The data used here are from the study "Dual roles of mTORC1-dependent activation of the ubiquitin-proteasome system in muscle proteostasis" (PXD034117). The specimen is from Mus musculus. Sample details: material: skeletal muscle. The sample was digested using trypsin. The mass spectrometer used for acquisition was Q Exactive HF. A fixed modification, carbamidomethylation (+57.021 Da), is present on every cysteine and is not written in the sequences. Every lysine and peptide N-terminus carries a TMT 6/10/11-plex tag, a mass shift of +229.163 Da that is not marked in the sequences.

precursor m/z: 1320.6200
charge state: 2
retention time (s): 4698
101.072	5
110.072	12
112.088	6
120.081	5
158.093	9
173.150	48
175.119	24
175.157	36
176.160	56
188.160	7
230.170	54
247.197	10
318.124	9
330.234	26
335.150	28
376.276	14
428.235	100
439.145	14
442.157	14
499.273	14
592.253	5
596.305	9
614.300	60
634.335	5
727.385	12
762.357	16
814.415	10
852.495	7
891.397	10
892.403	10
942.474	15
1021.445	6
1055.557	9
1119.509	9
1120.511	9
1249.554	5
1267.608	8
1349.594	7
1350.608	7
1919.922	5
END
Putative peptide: M[+15.9949]ESDLTQLQTEVEEAVQECR
How sure: very likely
Formula: C104[13C]4H179N28[15N]O43S2; Calculated monoisotopic mass: 2639.2258 Da; Precursor mass error: -0.1 ppm; Explained intensity: 29%; Backbone bonds with an ion: 7 of 19; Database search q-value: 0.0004; Organism: Mus musculus; Observed mass: 2639.225 Da; Order not shown by the fragments: M1-Q9, T10-E11, V12-E13, A15-V16, Q17-E18
Marked peaks:
m/z 175.119: y1
m/z 335.150: y2
m/z 592.253: y4
m/z 762.357: y6
m/z 891.397: y7
m/z 1119.509: y9
m/z 1349.594: y11
m/z 158.093: y1-17
m/z 318.124: y2-17
m/z 101.072: immonium Q
m/z 112.088: immonium R-17
m/z 230.170: whole tag
m/z 892.403: y7 M+1
m/z 1120.511: y9 M+1
m/z 1350.608: y11 M+1